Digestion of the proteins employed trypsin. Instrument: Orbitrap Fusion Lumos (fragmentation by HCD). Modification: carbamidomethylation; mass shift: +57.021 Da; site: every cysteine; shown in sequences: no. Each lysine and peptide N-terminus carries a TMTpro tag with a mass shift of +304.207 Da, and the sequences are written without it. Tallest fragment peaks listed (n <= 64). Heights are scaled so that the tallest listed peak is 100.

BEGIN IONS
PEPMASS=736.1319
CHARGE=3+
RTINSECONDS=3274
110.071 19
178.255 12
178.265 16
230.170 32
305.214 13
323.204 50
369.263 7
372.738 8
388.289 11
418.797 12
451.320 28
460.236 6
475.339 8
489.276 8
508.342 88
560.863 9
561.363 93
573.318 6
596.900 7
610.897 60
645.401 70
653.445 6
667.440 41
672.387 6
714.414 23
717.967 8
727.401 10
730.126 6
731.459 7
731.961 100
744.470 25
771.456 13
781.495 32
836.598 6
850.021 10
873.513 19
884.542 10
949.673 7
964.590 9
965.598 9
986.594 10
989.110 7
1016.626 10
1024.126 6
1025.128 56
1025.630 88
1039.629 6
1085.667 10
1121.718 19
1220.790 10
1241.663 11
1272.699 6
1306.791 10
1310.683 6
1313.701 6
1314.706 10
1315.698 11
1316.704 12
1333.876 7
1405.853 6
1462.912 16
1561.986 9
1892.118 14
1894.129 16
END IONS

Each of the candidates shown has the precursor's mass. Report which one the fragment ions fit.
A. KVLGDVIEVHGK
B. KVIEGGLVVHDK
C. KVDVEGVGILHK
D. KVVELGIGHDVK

A
Tally of matched b and y ions: 24 for A, 6 for B, 4 for C and 4 for D.

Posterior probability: 0.99
Peak annotations: 110.07 imm. H; 305.21 intact tag; 323.20 y3 2+; 369.26 b1 2+; 372.74 y4 2+; 418.80 b2 2+; 451.32 y1; 475.34 b3 2+; 508.34 y2; 561.36 b5 2+; 610.90 b6 2+; 645.40 y3; 667.44 b7 2+; 730.13 precursor-H2O 3+; 731.96 b8 2+; 744.47 y4; 781.50 b9 2+; 850.02 b10 2+; 873.51 y5; 949.67 b3; 986.59 y6; 1085.67 y7; 1121.72 b5; 1220.79 b6; 1333.88 b7; 1462.91 b8; 1561.99 b9